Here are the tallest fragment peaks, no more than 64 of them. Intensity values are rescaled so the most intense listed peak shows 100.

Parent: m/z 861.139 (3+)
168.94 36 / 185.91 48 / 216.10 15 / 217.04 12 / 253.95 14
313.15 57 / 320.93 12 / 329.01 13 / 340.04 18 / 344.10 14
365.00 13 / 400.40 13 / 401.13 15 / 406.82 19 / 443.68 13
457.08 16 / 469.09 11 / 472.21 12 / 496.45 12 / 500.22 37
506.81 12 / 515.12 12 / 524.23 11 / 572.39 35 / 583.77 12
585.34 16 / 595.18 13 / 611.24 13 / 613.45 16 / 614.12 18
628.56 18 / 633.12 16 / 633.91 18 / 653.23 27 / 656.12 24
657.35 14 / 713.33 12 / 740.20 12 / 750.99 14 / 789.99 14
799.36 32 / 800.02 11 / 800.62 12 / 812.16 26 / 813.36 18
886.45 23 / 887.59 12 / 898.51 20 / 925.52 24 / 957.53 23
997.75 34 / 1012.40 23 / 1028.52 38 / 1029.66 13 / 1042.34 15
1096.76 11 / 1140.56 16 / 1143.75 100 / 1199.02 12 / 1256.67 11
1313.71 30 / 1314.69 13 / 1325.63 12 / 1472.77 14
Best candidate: GQPSKPFVGVLSAGIN[Deamidated]AASPNKELAK (prob. 85%); none of these (prob. 15%)
Chemical formula: C115H189N31O36 | Calculated mass: 2580.3912 Da | Bonds covered: 11 of 25 | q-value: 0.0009 | From protein: Maltose/maltodextrin-binding periplasmic protein (malE, P0AEX9) | Precursor neutral mass: 2580.395 Da | Order not fixed by the main ion series: G1-Q2, P3-F7, V8-G9, V10-A13, P20-N21, K22-K26
What each peak is:
185.91 → b2 or b4++
313.15 → y3-H2O
400.40 → y7++
572.39 → y11++
614.12 → y19+++
799.36 → y7
886.45 → y8
887.59 → y8 M+1
898.51 → b9
957.53 → y9
997.75 → b21++
1028.52 → y10
1029.66 → y10 M+1
1143.75 → y11
1199.02 → y24++
1256.67 → y12
1313.71 → y13
1314.69 → y13 M+1
1325.63 → b14

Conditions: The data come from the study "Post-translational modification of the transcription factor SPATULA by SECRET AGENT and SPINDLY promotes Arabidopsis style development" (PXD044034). Source organism: Arabidopsis thaliana. The sample: material: inflorescence. The peptides come from proteins digested with trypsin. MS instrument: Orbitrap Fusion | fragmentation: HCD. Fragment m/z values are accurate only to about 0.5.